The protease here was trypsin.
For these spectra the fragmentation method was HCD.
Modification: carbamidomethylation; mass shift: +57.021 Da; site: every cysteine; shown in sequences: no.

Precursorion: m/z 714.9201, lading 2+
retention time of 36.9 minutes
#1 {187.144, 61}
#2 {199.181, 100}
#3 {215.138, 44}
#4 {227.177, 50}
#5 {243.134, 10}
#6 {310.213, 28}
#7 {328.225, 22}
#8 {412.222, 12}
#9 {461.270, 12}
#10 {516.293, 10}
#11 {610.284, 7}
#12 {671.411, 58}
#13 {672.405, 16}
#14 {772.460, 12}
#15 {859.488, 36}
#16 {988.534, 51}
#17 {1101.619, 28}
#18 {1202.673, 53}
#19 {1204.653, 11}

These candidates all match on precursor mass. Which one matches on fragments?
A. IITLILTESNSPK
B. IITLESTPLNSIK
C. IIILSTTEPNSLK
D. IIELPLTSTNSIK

B, which is IITLESTPLNSIK. Matches among the b and y ions: 5 for A, 9 for B, 3 for C and 3 for D.

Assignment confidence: 99%
Annotated peaks:
mz,ion
187.144,internal IT-CO
199.181,a2
215.138,internal IT
227.177,b2
243.134,internal LE
310.213,b3-H2O
328.225,b3
412.222,internal PLNS
461.270,y4
671.411,y6
772.460,y7
859.488,y8
988.534,y9
1101.619,y10
1202.673,y11